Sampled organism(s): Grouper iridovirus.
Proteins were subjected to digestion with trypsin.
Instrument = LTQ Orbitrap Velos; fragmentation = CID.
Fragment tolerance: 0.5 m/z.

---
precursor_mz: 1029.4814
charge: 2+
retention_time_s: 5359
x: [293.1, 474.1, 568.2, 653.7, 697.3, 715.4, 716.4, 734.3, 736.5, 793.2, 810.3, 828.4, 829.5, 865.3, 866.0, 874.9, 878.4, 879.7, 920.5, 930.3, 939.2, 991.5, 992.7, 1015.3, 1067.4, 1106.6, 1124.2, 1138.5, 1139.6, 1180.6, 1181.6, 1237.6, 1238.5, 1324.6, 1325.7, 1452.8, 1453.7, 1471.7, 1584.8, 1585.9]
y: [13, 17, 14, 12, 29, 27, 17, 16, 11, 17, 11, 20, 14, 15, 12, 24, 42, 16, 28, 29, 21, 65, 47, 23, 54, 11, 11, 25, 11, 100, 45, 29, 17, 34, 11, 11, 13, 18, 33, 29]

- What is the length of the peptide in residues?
  Number of residues: 17.

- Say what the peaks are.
  y3 474.1 | y7 878.4 | y8 991.5 | y9 1138.5 | y11 1324.6 | y12 1452.8 | b8 920.5 | b9 1067.4 | b10 1180.6 | b11 1237.6 | b13 1471.7 | b13^2 736.5 | b14 1584.8 | b16^2 939.2 | y2-H2O 293.1 | b13-H2O 1453.7 | y5 or b6 734.3 | y9 13C 1139.6 | b10 13C 1181.6 | b11 13C 1238.5 | y11 13C 1325.7 | b14 13C 1585.9

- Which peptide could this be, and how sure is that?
  NYQEAKDAFLGSFLYEY 99%

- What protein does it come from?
  Albumin (ALB, P02769, Bos taurus), residues 341 to 357.

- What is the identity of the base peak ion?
  Ion: b10. m/z: 1180.6. Corresponds to the first 10 residues (NYQEAKDAFL), charge 1+.

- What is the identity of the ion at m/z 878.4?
  The ion at m/z 878.4 is y7, corresponding to the last 7 residues (GSFLYEY), charge 1+.